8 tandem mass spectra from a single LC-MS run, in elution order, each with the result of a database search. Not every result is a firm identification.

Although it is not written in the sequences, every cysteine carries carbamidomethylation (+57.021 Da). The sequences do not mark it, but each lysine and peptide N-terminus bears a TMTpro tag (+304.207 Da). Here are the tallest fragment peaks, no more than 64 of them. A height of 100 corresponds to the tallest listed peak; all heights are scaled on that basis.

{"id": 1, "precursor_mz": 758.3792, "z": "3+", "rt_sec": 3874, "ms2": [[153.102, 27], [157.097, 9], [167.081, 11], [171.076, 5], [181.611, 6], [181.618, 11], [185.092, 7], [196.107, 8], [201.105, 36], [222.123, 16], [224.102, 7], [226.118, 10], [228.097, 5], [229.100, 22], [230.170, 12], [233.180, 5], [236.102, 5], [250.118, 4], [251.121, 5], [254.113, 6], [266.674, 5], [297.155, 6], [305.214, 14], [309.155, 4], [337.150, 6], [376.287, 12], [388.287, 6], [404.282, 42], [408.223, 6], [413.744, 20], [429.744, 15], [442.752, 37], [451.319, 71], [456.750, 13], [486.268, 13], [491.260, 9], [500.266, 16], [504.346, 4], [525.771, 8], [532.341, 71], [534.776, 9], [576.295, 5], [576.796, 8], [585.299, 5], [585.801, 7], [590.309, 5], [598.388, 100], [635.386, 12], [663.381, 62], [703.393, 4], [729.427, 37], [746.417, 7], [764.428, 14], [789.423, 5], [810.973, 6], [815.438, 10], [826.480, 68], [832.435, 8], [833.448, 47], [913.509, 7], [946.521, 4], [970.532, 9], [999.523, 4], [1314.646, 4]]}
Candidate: VQMTS(ph)PSSTGSPMFK
Confidence: fairly high, 90%
Fragment ions: 157.097 int PS-CO | 167.081 int PS-H2O | 185.092 int PS | 201.105 int PM-CO | 229.100 int PM | 305.214 whole tag | 376.287 a1+ | 404.282 b1+ | 413.744 y4++ | 451.319 y1+ | 504.346 a2+ | 532.341 b2+ | 598.388 y2+ | 635.386 a3+ | 663.381 b3+ | 729.427 y3+ | 746.417 b4-H2O+ | 764.428 b4+ | 826.480 y4+ | 833.448 b5-H3PO4+ | 913.509 y5+ | 970.532 y6+

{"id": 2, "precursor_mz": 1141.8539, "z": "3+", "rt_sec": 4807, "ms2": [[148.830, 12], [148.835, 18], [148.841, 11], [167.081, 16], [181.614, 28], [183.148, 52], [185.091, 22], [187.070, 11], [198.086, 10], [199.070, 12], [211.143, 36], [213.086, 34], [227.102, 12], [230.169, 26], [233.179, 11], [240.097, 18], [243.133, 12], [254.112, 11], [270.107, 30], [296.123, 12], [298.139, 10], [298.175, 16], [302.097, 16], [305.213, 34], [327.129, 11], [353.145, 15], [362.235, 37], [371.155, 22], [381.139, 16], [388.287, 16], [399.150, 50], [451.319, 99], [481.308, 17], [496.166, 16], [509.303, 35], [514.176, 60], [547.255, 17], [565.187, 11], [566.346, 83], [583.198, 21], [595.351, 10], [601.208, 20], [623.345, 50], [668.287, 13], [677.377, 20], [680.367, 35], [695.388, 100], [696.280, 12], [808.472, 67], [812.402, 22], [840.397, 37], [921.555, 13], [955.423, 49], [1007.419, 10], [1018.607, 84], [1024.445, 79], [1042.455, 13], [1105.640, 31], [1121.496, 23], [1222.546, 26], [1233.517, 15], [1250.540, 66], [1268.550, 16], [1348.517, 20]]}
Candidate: GFNGCDS(ph)PEPDGEDSLEQSPLLEDK
Confidence: medium, 65%
Close rivals: GFNGCDSPEPDGEDS(ph)LEQSPLLEDK [very low, 20%]; GFNGCDSPEPDGEDSLEQS(ph)PLLEDK [very low, 10%]
The fragments leave the site open.
Fragment ions (first sequence): 167.081 int SP-H2O | 183.148 int PL-CO | 185.091 int SP | 187.070 int GE | 211.143 int PL | 213.086 int PD | 227.102 int PE | 243.133 int LE | 270.107 int PDG | 298.175 int SPL | 302.097 int DGE | 305.213 whole tag | 362.235 b1+ | 399.150 int EPDG | 451.319 y1+ | 481.308 a2+ | 509.303 b2+ | 514.176 int PDGED | 566.346 y2+ | 595.351 a3+ | 601.208 int PDGEDS | 623.345 b3+ | 677.377 y3-H2O+ | 680.367 b4+ | 695.388 y3+ | 808.472 y4+ | 812.402 a5+ | 840.397 b5+ | 921.555 y5+ | 955.423 b6+ | 1018.607 y6+ | 1024.445 b7-H3PO4+ | 1105.640 y7+ | 1121.496 b8-H3PO4+ | 1250.540 b9-H3PO4+ | 1348.517 b9+

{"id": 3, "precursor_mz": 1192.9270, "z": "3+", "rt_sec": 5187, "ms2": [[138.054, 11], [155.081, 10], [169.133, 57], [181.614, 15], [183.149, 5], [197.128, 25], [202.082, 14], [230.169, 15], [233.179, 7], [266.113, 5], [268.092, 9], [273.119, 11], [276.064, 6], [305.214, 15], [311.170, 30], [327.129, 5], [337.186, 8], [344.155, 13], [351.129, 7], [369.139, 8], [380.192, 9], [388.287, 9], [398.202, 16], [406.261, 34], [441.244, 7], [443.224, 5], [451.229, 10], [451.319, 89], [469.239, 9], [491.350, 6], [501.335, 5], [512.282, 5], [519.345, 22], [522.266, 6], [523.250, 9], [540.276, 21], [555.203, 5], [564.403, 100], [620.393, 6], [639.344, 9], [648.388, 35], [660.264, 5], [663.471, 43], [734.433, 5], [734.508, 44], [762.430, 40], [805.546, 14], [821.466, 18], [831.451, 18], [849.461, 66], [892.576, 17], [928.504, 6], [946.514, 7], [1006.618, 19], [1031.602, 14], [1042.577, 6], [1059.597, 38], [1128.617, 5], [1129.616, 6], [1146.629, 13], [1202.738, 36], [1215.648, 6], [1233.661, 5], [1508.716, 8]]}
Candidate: TLENSPISSCDTS(ph)DTEGPVPVNSAAVLK
Confidence: low, 50%
Close rivals: TLENSPISSCDTSDT(ph)EGPVPVNSAAVLK [very low, 25%]; TLENSPISSCDT(ph)SDTEGPVPVNSAAVLK [very low, 25%]
The fragments leave the site open.
Fragment ions (first sequence): 155.081 int GP | 169.133 int PV-CO | 197.128 int PV | 202.082 int NS | 273.119 int NSA | 276.064 int CD | 305.214 whole tag | 311.170 int PVN | 344.155 int NSAA | 398.202 int PVNS | 406.261 b1+ | 451.319 y1+ | 469.239 int PVNSA | 491.350 a2+ | 501.335 b2-H2O+ | 519.345 b2+ | 540.276 int PVNSAA | 564.403 y2+ | 620.393 a3+ | 648.388 b3+ | 660.264 int PISSCD | 663.471 y3+ | 734.433 a4+ | 734.508 y4+ | 762.430 b4+ | 805.546 y5+ | 821.466 a5+ | 831.451 b5-H2O+ | 849.461 b5+ | 892.576 y6+ | 928.504 b6-H2O+ | 946.514 b6+ | 1006.618 y7+ | 1031.602 a7+ | 1042.577 b7-NH3+ | 1059.597 b7+ | 1128.617 b8-H2O+ | 1129.616 b8-H2O+ iso1 | 1146.629 b8+ | 1202.738 y9+ | 1215.648 b9-H2O+ | 1233.661 b9+ | 1508.716 b11+

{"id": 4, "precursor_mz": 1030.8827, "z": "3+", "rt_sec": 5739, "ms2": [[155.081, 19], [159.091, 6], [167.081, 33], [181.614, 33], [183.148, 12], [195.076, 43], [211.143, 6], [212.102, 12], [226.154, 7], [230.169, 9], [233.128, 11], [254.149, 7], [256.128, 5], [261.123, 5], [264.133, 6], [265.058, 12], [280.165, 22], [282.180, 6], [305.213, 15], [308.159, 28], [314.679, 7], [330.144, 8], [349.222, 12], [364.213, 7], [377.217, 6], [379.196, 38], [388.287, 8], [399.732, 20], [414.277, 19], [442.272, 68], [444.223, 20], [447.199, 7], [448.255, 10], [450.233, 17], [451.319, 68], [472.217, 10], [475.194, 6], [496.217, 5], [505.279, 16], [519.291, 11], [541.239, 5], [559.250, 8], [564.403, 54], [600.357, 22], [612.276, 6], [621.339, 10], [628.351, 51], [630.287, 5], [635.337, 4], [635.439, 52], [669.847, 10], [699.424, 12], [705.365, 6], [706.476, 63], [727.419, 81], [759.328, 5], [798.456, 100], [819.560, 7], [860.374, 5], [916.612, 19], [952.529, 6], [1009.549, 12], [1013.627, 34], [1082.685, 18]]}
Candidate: HWVAPGGPYS(ph)AETPGVPSPIAALK
Confidence: low, 55%
Close rivals: HWVAPGGPYSAETPGVPS(ph)PIAALK [low, 40%]
The fragments leave the site open.
Fragment ions (first sequence): 155.081 int PG | 159.091 immonium W | 183.148 int PI-CO | 211.143 int PI | 212.102 int PGG | 233.128 int PY-CO | 254.149 int PGV | 256.128 int TPG | 261.123 int PY | 282.180 int PIA | 305.213 whole tag | 314.679 b2++ | 364.213 b3++ | 399.732 b4++ | 414.277 a1+ | 442.272 b1+ | 448.255 b5++ | 451.319 y1+ | 472.217 int PGGPY | 505.279 b7++ | 564.403 y2+ | 600.357 a2+ | 628.351 b2+ | 635.337 b9++ | 635.439 y3+ | 669.847 b10-H3PO4++ | 699.424 a3+ | 705.365 b11-H3PO4++ | 706.476 y4+ | 727.419 b3+ | 798.456 b4+ | 819.560 y5+ | 916.612 y6+ | 952.529 b6+ | 1009.549 b7+ | 1082.685 y8-H2O+

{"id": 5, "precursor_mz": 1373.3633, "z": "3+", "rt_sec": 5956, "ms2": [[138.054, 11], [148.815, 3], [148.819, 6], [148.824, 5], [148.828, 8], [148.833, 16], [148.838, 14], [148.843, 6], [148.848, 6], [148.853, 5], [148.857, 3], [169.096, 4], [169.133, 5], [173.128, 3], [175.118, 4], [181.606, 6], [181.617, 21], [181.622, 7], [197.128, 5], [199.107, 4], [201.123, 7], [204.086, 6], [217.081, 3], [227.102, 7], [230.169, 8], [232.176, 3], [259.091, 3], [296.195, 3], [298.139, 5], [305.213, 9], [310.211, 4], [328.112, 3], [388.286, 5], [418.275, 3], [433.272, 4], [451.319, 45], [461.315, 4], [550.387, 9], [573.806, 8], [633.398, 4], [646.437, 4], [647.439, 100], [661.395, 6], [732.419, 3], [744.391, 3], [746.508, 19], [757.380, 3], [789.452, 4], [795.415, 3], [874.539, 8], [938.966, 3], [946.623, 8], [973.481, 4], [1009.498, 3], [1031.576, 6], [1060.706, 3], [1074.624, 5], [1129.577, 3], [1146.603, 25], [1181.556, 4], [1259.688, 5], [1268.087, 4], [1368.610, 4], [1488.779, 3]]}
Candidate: RAEQIEDINNTGTESASEEGDDS(ph)LLITVVPVK
Confidence: low, 50%
Close rivals: RAEQIEDINNTGTESAS(ph)EEGDDSLLITVVPVK [very low, 15%]; RAEQIEDINNTGTES(ph)ASEEGDDSLLITVVPVK [very low, 15%]; RAEQIEDINNTGT(ph)ESASEEGDDSLLITVVPVK [very low, 5%]
The fragments leave the site open.
Fragment ions (first sequence): 169.133 int VP-CO | 173.128 int TV-CO | 197.128 int VP | 201.123 int TV | 217.081 int ES | 259.091 int EE | 296.195 int VVP | 305.213 whole tag | 451.319 y1+ | 461.315 b1+ | 550.387 y2+ | 573.806 b7++ | 633.398 a3+ | 647.439 y3+ | 661.395 b3+ | 744.391 b10++ | 746.508 y4+ | 789.452 b4+ | 946.623 y6+ | 973.481 b15-NH3++ | 1031.576 b6+ | 1129.577 b7-NH3+ | 1146.603 b7+ | 1181.556 b19-NH3++ | 1259.688 b8+

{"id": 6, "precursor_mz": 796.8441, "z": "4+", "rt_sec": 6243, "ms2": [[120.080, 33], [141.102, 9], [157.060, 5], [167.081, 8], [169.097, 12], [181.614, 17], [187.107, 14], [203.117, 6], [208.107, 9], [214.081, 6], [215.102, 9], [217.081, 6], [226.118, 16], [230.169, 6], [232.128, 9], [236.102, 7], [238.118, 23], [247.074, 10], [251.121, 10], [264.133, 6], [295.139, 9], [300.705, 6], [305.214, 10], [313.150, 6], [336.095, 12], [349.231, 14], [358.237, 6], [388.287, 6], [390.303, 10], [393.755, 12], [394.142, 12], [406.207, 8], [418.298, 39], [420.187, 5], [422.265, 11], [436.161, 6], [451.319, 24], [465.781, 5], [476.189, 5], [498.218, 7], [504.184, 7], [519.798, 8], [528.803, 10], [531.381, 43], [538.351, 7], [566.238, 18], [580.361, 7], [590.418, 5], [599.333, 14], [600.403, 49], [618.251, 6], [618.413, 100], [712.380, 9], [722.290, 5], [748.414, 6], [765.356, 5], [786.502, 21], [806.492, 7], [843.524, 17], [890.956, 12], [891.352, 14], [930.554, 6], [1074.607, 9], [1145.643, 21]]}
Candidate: LLSPAGSSGAPAS(ph)PACSS(ph)PPSSEFMDVN
Confidence: very low, 25%
Close rivals: LLSPAGSSGAPAS(ph)PACSSPPS(ph)SEFMDVN [very low, 10%]; LLSPAGSSGAPASPACSS(ph)PPS(ph)SEFMDVN [very low, 10%]; LLSPAGSSGAPASPACSS(ph)PPSS(ph)EFMDVN [very low, 10%]
The fragments leave the site open.
Fragment ions (first sequence): 120.080 immonium F | 141.102 int PA-CO | 169.097 int PA | 215.102 y2-NH3+ | 217.081 int SE | 226.118 int PAG | 232.128 y2+ | 247.074 int MD | 305.214 whole tag | 313.150 int SPAG | 336.095 int PAS(ph) | 390.303 a1+ | 394.142 int FMD | 418.298 b1+ | 498.218 int PPSSE | 504.184 int PAS(ph)PA | 531.381 b2+ | 590.418 a3+ | 600.403 b3-H2O+ | 618.413 b3+ | 786.502 b5+ | 843.524 b6+ | 930.554 b7+ | 1074.607 b9+ | 1145.643 b10+

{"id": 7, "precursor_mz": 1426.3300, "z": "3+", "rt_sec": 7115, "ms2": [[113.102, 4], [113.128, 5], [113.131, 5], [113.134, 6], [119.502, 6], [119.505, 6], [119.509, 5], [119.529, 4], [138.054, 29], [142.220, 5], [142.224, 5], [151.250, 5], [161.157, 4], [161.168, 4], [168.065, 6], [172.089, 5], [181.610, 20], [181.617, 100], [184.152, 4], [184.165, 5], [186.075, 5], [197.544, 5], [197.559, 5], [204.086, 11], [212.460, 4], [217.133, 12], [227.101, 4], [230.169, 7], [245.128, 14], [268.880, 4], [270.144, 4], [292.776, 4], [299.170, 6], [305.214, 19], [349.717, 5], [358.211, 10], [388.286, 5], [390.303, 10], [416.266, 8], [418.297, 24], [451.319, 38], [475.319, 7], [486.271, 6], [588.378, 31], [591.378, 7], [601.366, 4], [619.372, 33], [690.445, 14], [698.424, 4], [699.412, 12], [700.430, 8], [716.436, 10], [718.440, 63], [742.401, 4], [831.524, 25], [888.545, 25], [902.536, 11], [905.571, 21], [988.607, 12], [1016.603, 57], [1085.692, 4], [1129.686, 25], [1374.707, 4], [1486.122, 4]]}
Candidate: LGGSVLGQIPFLQNCEDEDS(ph)DEDDELDSVQHK
Confidence: fairly high, 90%
Fragment ions: 217.133 int PF-CO | 245.128 int PF | 299.170 int LGQ | 305.214 whole tag | 358.211 int IPF | 390.303 a1+ | 418.297 b1+ | 451.319 y1+ | 475.319 b2+ | 486.271 int QIPF | 588.378 y2+ | 591.378 a4+ | 601.366 b4-H2O+ | 619.372 b4+ | 690.445 a5+ | 698.424 y3-H2O+ | 699.412 y3-NH3+ | 700.430 b5-H2O+ | 716.436 y3+ | 718.440 b5+ | 831.524 b6+ | 888.545 b7+ | 902.536 y5+ | 988.607 a8+ | 1016.603 b8+ | 1129.686 b9+ | 1374.707 y9+

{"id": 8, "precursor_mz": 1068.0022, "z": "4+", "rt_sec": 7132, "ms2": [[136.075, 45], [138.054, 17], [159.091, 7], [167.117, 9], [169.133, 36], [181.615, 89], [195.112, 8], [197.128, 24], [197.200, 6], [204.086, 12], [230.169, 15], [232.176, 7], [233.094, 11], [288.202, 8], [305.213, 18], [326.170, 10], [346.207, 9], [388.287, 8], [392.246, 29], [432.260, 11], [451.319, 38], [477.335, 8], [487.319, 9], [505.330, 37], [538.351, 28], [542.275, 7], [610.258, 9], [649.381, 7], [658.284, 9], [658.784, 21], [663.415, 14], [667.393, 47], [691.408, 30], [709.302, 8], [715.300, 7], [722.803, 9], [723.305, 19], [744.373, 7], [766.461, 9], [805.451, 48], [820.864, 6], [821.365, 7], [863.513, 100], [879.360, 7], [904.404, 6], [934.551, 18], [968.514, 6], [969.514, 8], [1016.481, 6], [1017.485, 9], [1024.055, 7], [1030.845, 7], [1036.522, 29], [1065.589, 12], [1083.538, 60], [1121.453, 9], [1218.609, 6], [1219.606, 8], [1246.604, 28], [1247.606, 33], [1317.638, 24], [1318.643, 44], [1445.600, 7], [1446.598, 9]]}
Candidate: SLWNYDYAPPPPPEQCLS(ph)DDEITMMAPVESK
Confidence: low, 60%
Close rivals: SLWNYDYAPPPPPEQCLSDDEIT(ph)MMAPVESK [low, 40%]
The fragments leave the site open.
Fragment ions (first sequence): 136.075 immonium Y | 159.091 immonium W | 167.117 int PP-CO | 169.133 int PV-CO | 195.112 int PP | 197.128 int PV | 233.094 int TM | 305.213 whole tag | 326.170 int PVE | 392.246 b1+ | 432.260 y5++ | 451.319 y1+ | 477.335 a2+ | 487.319 b2-H2O+ | 505.330 b2+ | 538.351 y2+ | 649.381 y3-H2O+ | 663.415 a3+ | 667.393 y3+ | 691.408 b3+ | 766.461 y4+ | 805.451 b4+ | 863.513 y5+ | 934.551 y6+ | 968.514 b5+ | 969.514 b5+ iso1 | 1065.589 y7+ | 1083.538 b6+ | 1218.609 a7+ | 1219.606 a7+ iso1 | 1246.604 b7+ | 1247.606 b7+ iso1 | 1317.638 b8+

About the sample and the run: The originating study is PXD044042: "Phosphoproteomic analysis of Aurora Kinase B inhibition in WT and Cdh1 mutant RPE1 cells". Source species: Homo sapiens. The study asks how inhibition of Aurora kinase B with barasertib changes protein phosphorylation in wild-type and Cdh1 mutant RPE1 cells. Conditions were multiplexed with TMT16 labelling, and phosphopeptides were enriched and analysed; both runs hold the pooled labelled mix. Sample details: strain: RPE1; material: cells; tmt mix: wild type and Cdh1 mutant, barasertib and untreated. Proteolytic enzyme: trypsin. These are HCD spectra acquired on Orbitrap Eclipse.